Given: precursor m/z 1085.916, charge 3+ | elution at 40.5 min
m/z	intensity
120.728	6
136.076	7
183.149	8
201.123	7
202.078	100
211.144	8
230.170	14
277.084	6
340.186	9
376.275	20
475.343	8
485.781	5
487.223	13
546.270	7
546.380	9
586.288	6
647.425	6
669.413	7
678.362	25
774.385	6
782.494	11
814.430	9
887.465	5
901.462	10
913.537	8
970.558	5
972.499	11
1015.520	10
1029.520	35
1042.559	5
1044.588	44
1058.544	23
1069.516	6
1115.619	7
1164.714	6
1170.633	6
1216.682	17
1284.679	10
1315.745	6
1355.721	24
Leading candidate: [+229.1629]-TAPIGIMGAENAPIEM[+15.9949]VVTAPDNATAVK[+229.1629]
How sure: near certain, 99%
Modified residues: a TMT 6/10/11-plex tag on the N-terminus, oxidation on M16 and a TMT 6/10/11-plex tag on K28
Chemical formula: C136[13C]8H241N33[15N]2O45S2
Share of listed intensity explained: 43%
Bonds covered: 15 of 27
Peaks accounted for: 376.275: y1, 475.343: y2, 546.380: y3, 647.425: y4, 1044.588: y8, 1115.619: y9, 1216.682: y10, 1315.745: y11, 669.413: b5, 782.494: b6, 913.537: b7, 970.558: b8, 1170.633: b10, 1284.679: b11, 1355.721: b12, 340.186: int(PIE), 487.223: int(PIEM[+15.9949]), 586.288: int(PIEM[+15.9949]V), 230.170: whole tag

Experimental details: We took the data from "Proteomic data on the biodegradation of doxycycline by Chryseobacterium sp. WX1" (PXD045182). The biological material was derived from Chryseobacterium sp. P567. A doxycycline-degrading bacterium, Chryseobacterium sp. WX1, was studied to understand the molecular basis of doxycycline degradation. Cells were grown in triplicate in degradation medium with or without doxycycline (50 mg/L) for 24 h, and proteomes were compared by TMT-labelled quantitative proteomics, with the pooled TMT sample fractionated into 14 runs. Recorded for this sample: strain: WX1; material: cells; time: 24 h; medium: doxycycline degradation medium. The protease used was trypsin. Instrument and fragmentation method: Orbitrap Exploris 480, HCD.